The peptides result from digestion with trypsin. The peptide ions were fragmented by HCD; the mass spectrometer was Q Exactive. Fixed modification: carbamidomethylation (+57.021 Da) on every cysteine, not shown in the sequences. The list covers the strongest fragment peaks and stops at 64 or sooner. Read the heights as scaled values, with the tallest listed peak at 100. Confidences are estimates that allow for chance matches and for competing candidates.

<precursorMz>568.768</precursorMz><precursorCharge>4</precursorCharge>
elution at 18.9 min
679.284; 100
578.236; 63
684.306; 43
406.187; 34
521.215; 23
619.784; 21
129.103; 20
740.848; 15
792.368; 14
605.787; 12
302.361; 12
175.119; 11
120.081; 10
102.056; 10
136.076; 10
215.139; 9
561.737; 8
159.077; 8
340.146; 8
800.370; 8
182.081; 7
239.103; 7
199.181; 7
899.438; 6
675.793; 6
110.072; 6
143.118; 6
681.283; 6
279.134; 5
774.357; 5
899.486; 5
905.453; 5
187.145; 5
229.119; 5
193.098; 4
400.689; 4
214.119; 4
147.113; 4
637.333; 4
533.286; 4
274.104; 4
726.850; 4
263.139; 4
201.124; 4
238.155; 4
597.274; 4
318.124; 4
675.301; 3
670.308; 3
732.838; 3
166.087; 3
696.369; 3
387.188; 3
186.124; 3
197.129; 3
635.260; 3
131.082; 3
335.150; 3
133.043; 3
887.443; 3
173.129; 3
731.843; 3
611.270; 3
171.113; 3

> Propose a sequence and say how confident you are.
KLEEHNCNNVELITGDACR (99%)

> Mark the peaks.
mz,ion
102.056,immonium E
110.072,immonium H
131.082,int(TG-CO)
133.043,immonium C(cam)
159.077,int(TG)
175.119,y1+
186.124,int(NV-CO)
187.145,int(IT-CO)
197.129,int(IT-H2O)
201.124,int(VE-CO)
214.119,int(NV)
215.139,int(IT)
229.119,int(VE)
274.104,int(TGD)
318.124,y2-NH3+
335.150,y2+
340.146,y6++
387.188,int(ITGD)
406.187,y3+
521.215,y4+
561.737,b9-NH3++
578.236,y5+
611.270,b10-NH3++
619.784,b10++
637.333,b5+
675.301,b11-H2O++
675.793,b11-NH3++
679.284,y6+
684.306,b11++
731.843,b12-H2O++
740.848,b12++
774.357,y7-H2O+
792.368,y7+
887.443,y8-H2O+
905.453,y8+

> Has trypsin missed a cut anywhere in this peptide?
Yes: after K1 (1 in all).

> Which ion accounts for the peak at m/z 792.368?
The ion at m/z 792.368 is y7+, corresponding to the last 7 residues (ITGDACR), charge 1+.

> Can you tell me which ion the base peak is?
m/z 679.284, ion y6+, the last 6 residues (TGDACR), charge 1+.